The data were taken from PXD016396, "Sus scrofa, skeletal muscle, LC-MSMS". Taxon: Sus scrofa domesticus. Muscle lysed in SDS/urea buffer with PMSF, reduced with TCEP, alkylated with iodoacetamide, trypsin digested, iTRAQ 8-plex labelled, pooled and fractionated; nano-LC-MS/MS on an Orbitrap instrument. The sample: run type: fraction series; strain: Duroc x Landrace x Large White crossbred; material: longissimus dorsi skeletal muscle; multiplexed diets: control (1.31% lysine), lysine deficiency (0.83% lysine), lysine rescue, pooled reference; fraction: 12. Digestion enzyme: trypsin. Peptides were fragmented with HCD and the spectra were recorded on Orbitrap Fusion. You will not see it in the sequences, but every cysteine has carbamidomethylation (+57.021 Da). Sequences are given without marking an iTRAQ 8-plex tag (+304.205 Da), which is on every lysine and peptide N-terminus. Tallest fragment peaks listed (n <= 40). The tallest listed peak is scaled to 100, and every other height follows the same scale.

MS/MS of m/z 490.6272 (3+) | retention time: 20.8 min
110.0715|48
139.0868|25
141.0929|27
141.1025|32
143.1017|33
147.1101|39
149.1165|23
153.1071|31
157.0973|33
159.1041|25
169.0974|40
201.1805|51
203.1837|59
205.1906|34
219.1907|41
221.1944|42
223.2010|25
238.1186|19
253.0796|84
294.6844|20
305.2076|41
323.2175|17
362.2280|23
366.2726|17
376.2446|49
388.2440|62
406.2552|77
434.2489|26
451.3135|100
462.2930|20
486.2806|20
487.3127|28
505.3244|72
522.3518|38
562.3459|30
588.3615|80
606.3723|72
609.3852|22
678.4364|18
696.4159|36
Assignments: b1 = 406.2552; y1 = 451.3135; b2-H2O = 487.3127; b2 = 505.3244; y2 = 522.3518; b3-H2O = 588.3615; b3 = 606.3723; y3 = 609.3852; y4 = 696.4159
Putative IDs:
1) TVTPASSAK (0.99)
Precursor error: -7.7 ppm
Explained intensity: 33%
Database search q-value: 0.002
Order not fixed by the main ion series: P4-A5